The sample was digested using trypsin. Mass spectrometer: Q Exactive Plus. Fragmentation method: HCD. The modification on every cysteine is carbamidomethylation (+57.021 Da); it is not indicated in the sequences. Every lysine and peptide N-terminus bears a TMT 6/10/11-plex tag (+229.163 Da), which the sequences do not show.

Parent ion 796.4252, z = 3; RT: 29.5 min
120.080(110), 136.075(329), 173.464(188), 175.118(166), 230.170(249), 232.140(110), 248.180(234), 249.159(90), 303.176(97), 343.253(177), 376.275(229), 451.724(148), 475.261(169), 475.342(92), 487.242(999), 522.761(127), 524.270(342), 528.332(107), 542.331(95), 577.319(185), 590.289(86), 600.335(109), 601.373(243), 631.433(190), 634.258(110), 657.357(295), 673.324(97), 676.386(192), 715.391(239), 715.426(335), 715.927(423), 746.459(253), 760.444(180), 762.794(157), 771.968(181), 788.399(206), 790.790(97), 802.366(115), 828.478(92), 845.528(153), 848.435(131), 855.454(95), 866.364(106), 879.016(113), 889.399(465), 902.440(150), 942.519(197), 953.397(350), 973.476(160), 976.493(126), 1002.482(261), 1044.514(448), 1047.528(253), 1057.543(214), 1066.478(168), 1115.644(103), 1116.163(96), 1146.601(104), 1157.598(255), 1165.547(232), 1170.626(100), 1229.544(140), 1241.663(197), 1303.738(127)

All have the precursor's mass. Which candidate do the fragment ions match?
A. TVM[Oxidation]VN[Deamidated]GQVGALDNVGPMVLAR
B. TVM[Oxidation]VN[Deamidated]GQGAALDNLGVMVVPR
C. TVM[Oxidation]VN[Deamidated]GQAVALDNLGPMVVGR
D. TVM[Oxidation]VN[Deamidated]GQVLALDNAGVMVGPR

(C)

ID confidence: 0.95
Peak labels: y1 175.118; y2 232.140; y7 715.391; y8 828.478; y9 942.519; y10 1057.543; y11 1170.626; y12 1241.663; b3 577.319; b4 676.386; b6 848.435; b7 976.493; b8 1047.528; b9 1146.601; tag ion 230.170